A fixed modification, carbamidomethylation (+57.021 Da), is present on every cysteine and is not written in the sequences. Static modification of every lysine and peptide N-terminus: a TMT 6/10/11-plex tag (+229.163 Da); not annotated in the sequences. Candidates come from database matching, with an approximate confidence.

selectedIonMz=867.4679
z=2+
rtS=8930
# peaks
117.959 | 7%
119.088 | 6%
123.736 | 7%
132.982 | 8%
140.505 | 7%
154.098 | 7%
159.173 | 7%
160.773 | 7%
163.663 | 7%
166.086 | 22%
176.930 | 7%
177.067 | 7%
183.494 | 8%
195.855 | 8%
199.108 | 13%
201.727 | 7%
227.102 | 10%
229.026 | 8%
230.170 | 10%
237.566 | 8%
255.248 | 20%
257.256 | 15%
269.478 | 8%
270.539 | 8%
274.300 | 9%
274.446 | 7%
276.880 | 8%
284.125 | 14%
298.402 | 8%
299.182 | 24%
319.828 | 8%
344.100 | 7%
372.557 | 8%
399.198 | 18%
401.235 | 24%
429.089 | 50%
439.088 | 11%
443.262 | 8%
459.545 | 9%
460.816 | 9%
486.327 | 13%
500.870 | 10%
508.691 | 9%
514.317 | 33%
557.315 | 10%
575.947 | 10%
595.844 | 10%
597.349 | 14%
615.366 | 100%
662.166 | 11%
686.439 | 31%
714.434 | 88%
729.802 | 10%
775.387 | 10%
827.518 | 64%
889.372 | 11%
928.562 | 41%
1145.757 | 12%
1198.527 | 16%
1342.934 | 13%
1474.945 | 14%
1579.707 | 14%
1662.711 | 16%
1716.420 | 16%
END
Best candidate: GNLTVITPEGSAQAF 0.99
Monoisotopic mass: 1732.9199 Da
Precursor mass error: +0.8 ppm
Backbone bonds with an ion: 7 of 14
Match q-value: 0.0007
Measured neutral mass: 1732.921 Da
Order not shown by the fragments: G1-N2, P8-A14
Peak identities: y1 (166.09), b2 (401.24), b3 (514.32), b4 (615.37), b5 (714.43), b6 (827.52), b7 (928.56), b4-H2O (597.35), a3 (486.33), a5 (686.44), internal-PEG (284.13), tag ion (230.17)

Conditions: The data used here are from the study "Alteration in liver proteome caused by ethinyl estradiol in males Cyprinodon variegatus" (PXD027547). Taxon: Cyprinodon variegatus. The sample: run type: fraction series; material: liver; sex: male; TMT mix: 5 ethinyl estradiol 100 ng/L pools and 5 solvent control (DMSO) pools; time: 7 days exposure. The peptides result from digestion with trypsin. Data acquired on LTQ Orbitrap Elite.